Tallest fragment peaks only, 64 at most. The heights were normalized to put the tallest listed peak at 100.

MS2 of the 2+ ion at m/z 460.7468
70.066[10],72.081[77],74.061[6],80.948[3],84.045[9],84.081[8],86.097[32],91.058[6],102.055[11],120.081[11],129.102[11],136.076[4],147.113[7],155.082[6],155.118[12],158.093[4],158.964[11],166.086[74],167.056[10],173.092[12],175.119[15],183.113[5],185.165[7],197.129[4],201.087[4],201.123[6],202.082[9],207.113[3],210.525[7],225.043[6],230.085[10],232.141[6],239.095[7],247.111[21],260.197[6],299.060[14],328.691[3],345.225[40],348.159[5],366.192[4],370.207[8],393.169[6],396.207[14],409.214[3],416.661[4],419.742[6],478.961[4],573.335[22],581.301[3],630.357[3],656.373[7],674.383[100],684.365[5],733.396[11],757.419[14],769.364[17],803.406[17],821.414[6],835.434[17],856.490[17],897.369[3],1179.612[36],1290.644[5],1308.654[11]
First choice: VM(ox)TLDLGR
Posterior probability: 99%
Modified residues: oxidation on M2
Error: -0.7 ppm
Bonds covered: 6 of 7
From protein: Peptide/opine/nickel ABC uptake transporter, permease protein (appB, A0A060HH10)
Residues: 98-105
Protein's organism: Nitrososphaera viennensis
Measured neutral mass: 919.479 Da
Order not fixed by the main ion series: L4-D5
Fragment assignments: 72.081 (V immonium) | 74.061 (T immonium) | 86.097 (L/I immonium) | 158.093 (y1-NH3) | 175.119 (y1) | 183.113 (b2-CH4SO) | 232.141 (y2) | 247.111 (b2) | 328.691 (y6-H2O++) | 345.225 (y3) | 348.159 (b3) | 573.335 (y5) | 656.373 (y6-H2O) | 674.383 (y6) | 757.419 (y7-CH4SO) | 803.406 (y7-H2O) | 821.414 (y7)

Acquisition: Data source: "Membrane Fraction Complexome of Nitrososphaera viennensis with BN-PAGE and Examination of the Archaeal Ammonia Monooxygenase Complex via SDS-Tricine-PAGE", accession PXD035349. The origin of the sample is Nitrososphaera viennensis EN76. The peptides result from digestion with trypsin. Recorded on Q Exactive HF. The peak lists were processed by MaxQuant, which moves fragments of known charge to their 1+ m/z.